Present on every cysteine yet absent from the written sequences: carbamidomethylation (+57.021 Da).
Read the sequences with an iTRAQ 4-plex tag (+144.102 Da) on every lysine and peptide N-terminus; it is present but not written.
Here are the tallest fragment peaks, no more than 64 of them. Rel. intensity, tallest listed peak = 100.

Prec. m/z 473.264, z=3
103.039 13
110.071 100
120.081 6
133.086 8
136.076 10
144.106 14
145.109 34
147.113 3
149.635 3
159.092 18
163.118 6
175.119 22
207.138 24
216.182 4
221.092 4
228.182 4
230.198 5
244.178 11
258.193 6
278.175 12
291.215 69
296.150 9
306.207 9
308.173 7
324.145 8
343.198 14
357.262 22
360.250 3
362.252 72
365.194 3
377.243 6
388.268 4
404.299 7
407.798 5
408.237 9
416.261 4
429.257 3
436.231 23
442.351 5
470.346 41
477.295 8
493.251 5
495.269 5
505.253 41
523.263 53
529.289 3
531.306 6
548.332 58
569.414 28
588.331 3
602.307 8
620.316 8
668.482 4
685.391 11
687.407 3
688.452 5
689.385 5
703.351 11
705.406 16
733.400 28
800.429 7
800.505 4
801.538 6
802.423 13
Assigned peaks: imm H 110.071; imm Y 136.076; cleaved tag 145.109; imm W 159.092; y1 291.215; internal-HW-CO 296.150; b1 308.173; internal-HW 324.145; y4 2+ 343.198; y2 362.252; b2 365.194; a3 408.237; b3 436.231; a4 495.269; b4-H2O 505.253; b4 523.263; y3-NH3 531.306; y3 548.332; b5-H2O 602.307; b5 620.316; y4 685.391; a6 705.406; b6 733.400
Ranking:
1. YGASPLHWAK (confidence 0.99)
Theoretical neutral mass: 1416.7758 Da; Intensity explained: 63%; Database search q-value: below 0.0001; Species: Mus musculus

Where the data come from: Sample from Mus musculus. The sample: material: sperm; itraq mix: Cmtm4 knockout and wild type. The protein sample was treated with trypsin for digestion. Mass spectrometer used: Q Exactive.